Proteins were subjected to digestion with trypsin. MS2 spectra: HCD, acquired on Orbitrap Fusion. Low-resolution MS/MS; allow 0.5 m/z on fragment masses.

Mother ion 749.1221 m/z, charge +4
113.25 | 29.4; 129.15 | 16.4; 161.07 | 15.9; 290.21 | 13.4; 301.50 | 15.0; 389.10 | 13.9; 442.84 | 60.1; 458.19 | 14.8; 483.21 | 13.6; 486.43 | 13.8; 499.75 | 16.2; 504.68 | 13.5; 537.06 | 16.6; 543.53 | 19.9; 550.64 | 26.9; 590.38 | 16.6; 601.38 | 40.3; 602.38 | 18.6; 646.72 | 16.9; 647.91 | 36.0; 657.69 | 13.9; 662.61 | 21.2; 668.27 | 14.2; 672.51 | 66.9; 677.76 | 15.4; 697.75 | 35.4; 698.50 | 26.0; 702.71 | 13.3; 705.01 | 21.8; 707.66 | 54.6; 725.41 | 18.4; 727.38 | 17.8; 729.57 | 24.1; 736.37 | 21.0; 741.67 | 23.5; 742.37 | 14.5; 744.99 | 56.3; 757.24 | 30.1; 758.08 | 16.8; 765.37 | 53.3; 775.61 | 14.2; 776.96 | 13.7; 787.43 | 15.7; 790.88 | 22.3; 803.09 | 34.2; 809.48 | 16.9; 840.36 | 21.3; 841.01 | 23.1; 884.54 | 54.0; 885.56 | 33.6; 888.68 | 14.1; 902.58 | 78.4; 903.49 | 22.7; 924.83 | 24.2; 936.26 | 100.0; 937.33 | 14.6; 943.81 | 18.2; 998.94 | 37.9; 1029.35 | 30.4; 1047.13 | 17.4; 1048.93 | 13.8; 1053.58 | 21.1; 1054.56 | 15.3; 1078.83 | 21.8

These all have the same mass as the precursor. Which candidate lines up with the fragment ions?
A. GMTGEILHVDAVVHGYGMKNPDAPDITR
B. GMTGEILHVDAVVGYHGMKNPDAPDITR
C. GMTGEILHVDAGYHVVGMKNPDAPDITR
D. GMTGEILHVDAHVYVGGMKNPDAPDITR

Chosen: C (GMTGEILHVDAGYHVVGMKNPDAPDITR).

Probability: 99%
Annotation: 601.38 y5 | 301.50 y5^2 | 672.51 y6 | 787.43 y7 | 884.54 y8 | 442.84 y8^2 | 707.66 y13^2 | 757.24 y14^2 | 647.91 y18^3 | 902.58 y25^3 | 290.21 b3 | 1053.58 b10 | 741.67 b14^2 | 790.88 b15^2 | 998.94 b19^2 | 486.43 y4-H2O | 458.19 b5-H2O | 161.07 a2 | 840.36 y23^3 or b16^2 | 744.99 prec-H2O^4 | 602.38 y5 isotope | 885.56 y8 isotope | 1054.56 b10 isotope